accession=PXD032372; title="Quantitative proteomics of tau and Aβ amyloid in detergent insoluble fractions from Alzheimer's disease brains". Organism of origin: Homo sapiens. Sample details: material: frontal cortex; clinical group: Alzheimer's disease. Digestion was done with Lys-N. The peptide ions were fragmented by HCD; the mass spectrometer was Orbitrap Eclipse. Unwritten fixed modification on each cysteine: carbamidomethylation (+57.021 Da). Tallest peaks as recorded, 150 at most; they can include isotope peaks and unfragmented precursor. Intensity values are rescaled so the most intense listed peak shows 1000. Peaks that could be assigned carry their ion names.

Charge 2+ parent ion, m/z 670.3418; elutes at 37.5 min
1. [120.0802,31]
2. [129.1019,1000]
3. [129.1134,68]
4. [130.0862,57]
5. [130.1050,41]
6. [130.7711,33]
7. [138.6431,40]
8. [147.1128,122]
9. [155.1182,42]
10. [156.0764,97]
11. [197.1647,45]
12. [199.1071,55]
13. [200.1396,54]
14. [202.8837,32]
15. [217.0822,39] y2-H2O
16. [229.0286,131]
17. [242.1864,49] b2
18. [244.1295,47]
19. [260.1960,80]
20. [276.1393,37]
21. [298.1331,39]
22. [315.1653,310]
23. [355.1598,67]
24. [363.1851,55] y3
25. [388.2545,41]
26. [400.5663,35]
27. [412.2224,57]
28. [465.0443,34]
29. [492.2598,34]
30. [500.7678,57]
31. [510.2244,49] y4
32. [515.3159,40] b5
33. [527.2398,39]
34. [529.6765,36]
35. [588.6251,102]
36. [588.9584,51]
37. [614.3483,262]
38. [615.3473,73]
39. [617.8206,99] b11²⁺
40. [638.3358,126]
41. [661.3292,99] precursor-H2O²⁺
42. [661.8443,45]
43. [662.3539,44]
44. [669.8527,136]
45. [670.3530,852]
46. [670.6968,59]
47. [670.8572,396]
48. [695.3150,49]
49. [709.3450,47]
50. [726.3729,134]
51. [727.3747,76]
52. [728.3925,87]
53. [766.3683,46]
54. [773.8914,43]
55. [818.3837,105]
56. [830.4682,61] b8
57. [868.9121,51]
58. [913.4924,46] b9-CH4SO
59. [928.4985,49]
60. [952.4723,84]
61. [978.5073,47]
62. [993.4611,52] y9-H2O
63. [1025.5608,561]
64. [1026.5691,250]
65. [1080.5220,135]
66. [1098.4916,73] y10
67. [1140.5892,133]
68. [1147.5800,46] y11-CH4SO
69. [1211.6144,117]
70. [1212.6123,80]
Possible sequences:
1. KISSVSEVM[Oxidation]KES: 0.90
Monoisotopic mass: 1338.6701 Da | Precursor error: -0.8 ppm | Explained intensity: 9% | Bond coverage: 5 of 11 | Protein: MICOS complex subunit MIC60 (IMMT, Q16891) | Location: 110-121 | Organism: Homo sapiens | Precursor neutral mass: 1338.669 Da
Another precursor seems to contribute: KADPSLNPEQLK (2+, m/z 670.36): y1 147.1128, b2 200.1396, y2 260.1960, b3 315.1653, y3 388.2545, y5 614.3483, b7 726.3729, y6 728.3925, b9 952.4723, y9 1025.5608, y10 1140.5892